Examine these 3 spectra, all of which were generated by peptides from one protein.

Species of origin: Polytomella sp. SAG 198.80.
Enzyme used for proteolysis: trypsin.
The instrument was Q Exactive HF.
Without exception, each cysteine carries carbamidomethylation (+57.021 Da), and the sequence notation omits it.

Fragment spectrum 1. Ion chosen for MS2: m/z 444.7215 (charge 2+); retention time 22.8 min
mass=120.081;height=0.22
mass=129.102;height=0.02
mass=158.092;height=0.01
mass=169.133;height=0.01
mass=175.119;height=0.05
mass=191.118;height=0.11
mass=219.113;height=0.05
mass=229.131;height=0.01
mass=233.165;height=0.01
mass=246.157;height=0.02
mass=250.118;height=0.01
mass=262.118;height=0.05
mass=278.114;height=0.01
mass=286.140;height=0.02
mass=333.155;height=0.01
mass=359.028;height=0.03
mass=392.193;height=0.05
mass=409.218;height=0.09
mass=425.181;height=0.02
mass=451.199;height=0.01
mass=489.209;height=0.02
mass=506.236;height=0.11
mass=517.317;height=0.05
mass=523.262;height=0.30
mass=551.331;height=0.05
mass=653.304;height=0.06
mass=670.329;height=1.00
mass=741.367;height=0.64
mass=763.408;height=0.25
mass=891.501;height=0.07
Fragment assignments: {"y1 +R": 175.12, "y2 +A": 246.16, "y3 +Y": 409.22, "y4 +N": 523.26, "y5 +F": 670.33, "y6 +A": 741.37, "b2 +FA": 219.11, "y1-17": 158.09, "y2-17": 229.13, "y3-17": 392.19, "y4-17": 506.24, "y5-17": 653.30, "a2": 191.12, "internal-NY-28": 250.12, "internal-FN": 262.12, "internal-NY": 278.11, "internal-AFN": 333.16, "internal-FNY": 425.18, "imm F": 120.08}
Sequence: FAFNYAR - very strong, 99%

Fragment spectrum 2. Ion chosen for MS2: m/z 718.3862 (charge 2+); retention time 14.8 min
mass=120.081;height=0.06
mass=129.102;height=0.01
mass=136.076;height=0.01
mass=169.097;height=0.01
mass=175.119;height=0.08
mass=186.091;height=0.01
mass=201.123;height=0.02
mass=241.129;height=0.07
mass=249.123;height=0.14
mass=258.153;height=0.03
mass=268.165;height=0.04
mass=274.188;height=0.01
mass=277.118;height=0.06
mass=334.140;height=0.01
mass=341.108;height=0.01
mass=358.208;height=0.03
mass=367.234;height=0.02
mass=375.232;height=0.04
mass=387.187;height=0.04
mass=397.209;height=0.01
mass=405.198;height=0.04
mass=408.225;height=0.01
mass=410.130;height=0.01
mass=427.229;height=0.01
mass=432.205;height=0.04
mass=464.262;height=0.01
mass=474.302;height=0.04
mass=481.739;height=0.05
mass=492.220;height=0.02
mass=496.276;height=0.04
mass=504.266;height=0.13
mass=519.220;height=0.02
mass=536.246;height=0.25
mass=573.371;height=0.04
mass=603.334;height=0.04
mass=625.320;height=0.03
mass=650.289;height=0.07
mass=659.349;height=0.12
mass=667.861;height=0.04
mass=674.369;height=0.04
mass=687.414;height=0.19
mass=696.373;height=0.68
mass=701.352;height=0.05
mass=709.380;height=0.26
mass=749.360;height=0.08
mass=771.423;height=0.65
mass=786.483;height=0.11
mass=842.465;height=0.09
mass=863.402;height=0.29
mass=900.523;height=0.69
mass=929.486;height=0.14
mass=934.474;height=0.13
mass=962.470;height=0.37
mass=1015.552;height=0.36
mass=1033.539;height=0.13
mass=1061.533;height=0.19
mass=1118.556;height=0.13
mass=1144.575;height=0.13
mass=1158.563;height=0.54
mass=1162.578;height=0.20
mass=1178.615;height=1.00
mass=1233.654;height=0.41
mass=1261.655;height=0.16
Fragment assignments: {"y1 +R": 175.12, "y2 +V": 274.19, "y3 +T": 375.23, "y4 +V": 474.30, "y5 +V": 573.37, "y6 +N": 687.41, "y7 +V": 786.48, "y8 +N": 900.52, "y9 +D": 1015.55, "y10 +Y": 1178.62, "y11(2+) +R": 667.86, "b2 +TR": 258.15, "b4 +YD": 536.25, "b5 +N": 650.29, "b6 +V": 749.36, "b7 +N": 863.40, "b7(2+)": 432.21, "b8 +V": 962.47, "b8(2+)": 481.74, "b9 +V": 1061.53, "b10 +T": 1162.58, "b11 +V": 1261.66, "y3-17": 358.21, "y11-17(2+)": 659.35, "b2-17": 241.13, "b4-17": 519.22, "b10-18": 1144.58, "a8": 934.47, "a9": 1033.54, "a11": 1233.65, "precursor-18(2+)": 709.38, "internal-VT": 201.12, "internal-NVNV": 427.23, "imm Y": 136.08}
Sequence: TRYDNVNVVTVR - very strong, 99%
Likely interfering peptide: FEGGDSAPAVVEEK (2+), giving b2 277.12, b3 334.14, y3 405.20, y4 504.27, y5 603.33, y6 674.37, y7 771.42, y8 842.47, y12 1158.56

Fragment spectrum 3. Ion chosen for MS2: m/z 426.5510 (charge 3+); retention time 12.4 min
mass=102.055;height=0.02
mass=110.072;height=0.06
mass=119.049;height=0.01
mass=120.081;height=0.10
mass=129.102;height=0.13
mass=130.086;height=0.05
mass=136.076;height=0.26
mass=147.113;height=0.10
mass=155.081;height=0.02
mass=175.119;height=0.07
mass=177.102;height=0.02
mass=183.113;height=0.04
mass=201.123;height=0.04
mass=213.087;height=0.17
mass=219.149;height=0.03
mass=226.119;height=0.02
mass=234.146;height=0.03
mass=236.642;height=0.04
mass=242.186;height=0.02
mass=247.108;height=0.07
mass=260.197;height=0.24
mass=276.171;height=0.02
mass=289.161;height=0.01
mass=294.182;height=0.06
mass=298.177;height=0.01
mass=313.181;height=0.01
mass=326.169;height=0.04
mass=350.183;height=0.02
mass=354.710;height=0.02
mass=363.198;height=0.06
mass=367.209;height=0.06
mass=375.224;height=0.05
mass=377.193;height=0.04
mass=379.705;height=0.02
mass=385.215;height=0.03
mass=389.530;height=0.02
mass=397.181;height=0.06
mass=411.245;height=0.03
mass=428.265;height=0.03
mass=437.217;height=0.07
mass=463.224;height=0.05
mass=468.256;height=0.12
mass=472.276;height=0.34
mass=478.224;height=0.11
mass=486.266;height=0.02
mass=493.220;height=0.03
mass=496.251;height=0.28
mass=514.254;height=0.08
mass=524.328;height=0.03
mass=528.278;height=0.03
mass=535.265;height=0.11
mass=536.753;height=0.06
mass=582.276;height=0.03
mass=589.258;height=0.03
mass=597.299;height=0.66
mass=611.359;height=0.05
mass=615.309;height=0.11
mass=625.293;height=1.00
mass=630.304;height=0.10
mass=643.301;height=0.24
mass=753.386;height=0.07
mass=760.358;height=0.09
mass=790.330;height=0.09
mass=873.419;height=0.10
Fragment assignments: {"y1 +K": 147.11, "y2 +I": 260.20, "y3 +D": 375.22, "y4 +P": 472.28, "y4(2+)": 236.64, "b3 +EVR": 385.22, "b5 +EE": 643.30, "y1-18": 129.10, "y1-17": 130.09, "y2-18": 242.19, "b3-18": 367.21, "b4-18": 496.25, "b5-18": 625.29, "a1": 102.06, "a2": 201.12, "a5": 615.31, "internal-PD": 213.09, "internal-PDI": 326.17, "imm Y": 136.08}
Sequence: EVREEYPDIK - very strong, 99%

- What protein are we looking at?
  Isopropylmalate dehydrogenase-like domain-containing protein (PPAR00522_LOCUS17778, A0A7S0VFD1, Polytomella parva).

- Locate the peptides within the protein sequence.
  TRYDNVNVVTVR (132-143), FAFNYAR (179-185), EVREEYPDIK (214-223).

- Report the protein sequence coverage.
  The protein has 359 residues and they cover 29 of them (8%).